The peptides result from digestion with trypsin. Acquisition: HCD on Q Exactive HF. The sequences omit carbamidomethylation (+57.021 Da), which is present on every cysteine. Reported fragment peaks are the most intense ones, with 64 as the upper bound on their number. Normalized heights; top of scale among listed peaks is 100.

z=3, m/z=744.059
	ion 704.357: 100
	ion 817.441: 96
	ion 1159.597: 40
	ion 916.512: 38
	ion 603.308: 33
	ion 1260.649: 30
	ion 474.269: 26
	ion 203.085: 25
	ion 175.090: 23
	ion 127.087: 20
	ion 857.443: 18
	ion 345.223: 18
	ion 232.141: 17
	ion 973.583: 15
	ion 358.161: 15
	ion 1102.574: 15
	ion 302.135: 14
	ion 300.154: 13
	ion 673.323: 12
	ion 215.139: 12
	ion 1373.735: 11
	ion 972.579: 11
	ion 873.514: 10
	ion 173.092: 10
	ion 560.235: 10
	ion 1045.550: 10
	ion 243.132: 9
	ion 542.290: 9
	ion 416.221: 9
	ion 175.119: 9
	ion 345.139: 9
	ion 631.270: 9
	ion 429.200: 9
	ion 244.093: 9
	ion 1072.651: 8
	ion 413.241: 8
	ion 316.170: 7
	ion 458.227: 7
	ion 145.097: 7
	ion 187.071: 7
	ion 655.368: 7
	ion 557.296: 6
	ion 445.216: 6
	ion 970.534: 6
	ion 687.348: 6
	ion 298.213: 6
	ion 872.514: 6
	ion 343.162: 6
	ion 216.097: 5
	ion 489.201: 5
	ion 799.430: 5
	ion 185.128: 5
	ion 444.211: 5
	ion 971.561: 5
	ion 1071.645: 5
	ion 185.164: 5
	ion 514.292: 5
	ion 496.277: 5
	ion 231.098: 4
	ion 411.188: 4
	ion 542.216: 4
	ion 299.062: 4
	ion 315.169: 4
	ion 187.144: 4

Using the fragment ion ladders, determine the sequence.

The precursor ion (m/z 744.059, charge 3+) has a neutral mass of 2229.155 Da.

Beginning at water plus a proton (19.018), read the y ions from the C-terminus:
y1 175.119: +156.101 = R
y2 232.141: +57.022 = G
y3 345.223: +113.082 = L/I
y4 474.269: +129.046 = E
y5 603.308: +129.039 = E
y6 704.357: +101.049 = T
y7 817.441: +113.084 = L/I
y8 916.512: +99.071 = V
y9 1045.550: +129.038 = E
y10 1102.574: +57.024 = G
y11 1159.597: +57.023 = G
y12 1260.649: +101.052 = T
y13 1373.735: +113.086 = L/I
Delta (MH+ - last y): 856.43 = an unread stretch

b ions, from the N-terminus, starting at a proton (1.007):
b2 203.085: +202.078 = a gap that fits A + M, or D + S, or T + T (order open)
b3 316.170: +113.085 = L/I
b4 445.216: +129.046 = E
b5 560.235: +115.019 = D
b6 673.323: +113.088 = L/I
b8 857.443: +184.120 = a gap that fits A + L/I (order open)
b9 970.534: +113.091 = L/I

Reading, N- to C-terminus: <gap 202.078>LEDL<gap 184.120>LTGGEVLTEELGR (unresolved stretches are given as masses). Each L may be isoleucine.

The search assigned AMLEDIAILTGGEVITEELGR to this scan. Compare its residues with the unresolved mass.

The gap of 202.078 is AM, calculated 202.078.
The gap of 184.120 is AI, calculated 184.121.
The whole peptide comes to 2229.156 Da, against 2229.155 measured.

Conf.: almost certain
Peaks accounted for: [(175.090, "a2"), (175.119, "y1"), (185.128, "int(IA)"), (187.071, "int(GE)"), (187.144, "int(LT-CO)"), (203.085, "b2"), (215.139, "int(LT)"), (216.097, "int(TGG)"), (231.098, "int(TE)"), (232.141, "y2"), (243.132, "int(LE)"), (244.093, "int(GGE)"), (298.213, "int(IAI)"), (300.154, "int(DIA)"), (316.170, "b3"), (343.162, "int(GGEV)"), (345.139, "int(TGGE)"), (345.223, "y3"), (358.161, "int(LED)"), (413.241, "int(DIAI)"), (429.200, "int(EDIA)"), (445.216, "b4"), (474.269, "y4"), (489.201, "int(MLED)"), (560.235, "b5"), (603.308, "y5"), (673.323, "b6"), (704.357, "y6"), (799.430, "y7-H2O"), (817.441, "y7"), (857.443, "b8"), (916.512, "y8"), (970.534, "b9"), (1045.550, "y9"), (1102.574, "y10"), (1159.597, "y11"), (1260.649, "y12"), (1373.735, "y13")]